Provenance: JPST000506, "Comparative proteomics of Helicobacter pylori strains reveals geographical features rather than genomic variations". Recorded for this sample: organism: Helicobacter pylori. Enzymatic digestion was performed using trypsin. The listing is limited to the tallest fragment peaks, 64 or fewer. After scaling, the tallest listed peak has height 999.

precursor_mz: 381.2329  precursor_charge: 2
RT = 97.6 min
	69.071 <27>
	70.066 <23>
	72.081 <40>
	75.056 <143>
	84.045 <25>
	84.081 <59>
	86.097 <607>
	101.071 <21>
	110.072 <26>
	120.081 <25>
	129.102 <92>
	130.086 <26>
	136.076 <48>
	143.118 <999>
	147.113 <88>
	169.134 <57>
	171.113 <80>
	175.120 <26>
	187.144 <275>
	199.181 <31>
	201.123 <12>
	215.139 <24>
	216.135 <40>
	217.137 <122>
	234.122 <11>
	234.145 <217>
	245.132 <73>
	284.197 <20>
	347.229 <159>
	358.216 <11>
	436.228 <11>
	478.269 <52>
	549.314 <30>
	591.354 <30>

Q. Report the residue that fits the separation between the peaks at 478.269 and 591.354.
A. The gap comes to 113.085. The residue that fits is leucine or isoleucine (L/I), residue mass 113.084.

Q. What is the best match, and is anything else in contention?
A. GILMLSK
P(correct): 0.99

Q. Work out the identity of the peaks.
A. 84.08 immonium K-NH3, 86.10 immonium L/I, 129.10 y1-H2O, 130.09 y1-NH3, 143.12 a2, 147.11 y1, 171.11 b2, 201.12 LS internal, 216.14 y2-H2O, 217.14 LM-CO internal, 234.15 y2, 245.13 LM internal, 284.20 b3, 347.23 y3, 358.22 ILM internal, 478.27 y4, 591.35 y5